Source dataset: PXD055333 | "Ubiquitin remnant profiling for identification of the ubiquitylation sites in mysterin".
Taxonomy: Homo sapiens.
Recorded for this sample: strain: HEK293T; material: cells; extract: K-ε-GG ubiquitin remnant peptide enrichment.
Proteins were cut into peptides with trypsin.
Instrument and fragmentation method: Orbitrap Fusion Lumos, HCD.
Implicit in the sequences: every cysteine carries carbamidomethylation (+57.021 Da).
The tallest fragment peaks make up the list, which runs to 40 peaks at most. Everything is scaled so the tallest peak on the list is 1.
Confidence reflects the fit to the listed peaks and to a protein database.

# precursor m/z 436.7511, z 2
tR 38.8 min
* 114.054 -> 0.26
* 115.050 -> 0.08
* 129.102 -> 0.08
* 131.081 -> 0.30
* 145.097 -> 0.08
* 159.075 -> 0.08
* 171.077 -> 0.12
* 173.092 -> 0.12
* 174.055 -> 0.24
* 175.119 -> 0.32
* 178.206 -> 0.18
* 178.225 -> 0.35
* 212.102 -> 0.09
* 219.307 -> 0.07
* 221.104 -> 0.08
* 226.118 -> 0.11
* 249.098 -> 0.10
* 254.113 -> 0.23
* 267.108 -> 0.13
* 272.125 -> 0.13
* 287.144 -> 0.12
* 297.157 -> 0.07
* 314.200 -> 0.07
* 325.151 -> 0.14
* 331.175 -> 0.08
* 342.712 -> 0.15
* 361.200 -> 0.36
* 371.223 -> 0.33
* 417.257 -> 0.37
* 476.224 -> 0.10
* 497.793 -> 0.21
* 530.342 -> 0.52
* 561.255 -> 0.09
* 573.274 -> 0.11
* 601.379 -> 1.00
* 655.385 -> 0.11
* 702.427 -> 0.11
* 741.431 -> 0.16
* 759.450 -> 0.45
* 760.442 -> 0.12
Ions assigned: 175.119 y1, 417.257 y2, 530.342 y3, 601.379 y4, 702.427 y5, 759.450 y6, 114.054 b1, 171.077 b2, 272.125 b3, 342.712 y5-H2O++, 741.431 y6-H2O, 371.223 y6-H2O++, 254.113 b3-H2O, 325.151 b4-H2O, 131.081 internal GT-CO, 145.097 internal TA-CO, 159.075 internal GT, 173.092 internal TA
Match: (ac)-AGTALK(gg)R [very strong]
Molecular formula: C36H65N13O12 | Error: +0.1 ppm | Cleavages seen: 6 of 6 | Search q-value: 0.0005 | Taxon: Homo sapiens | Measured neutral mass: 871.488 Da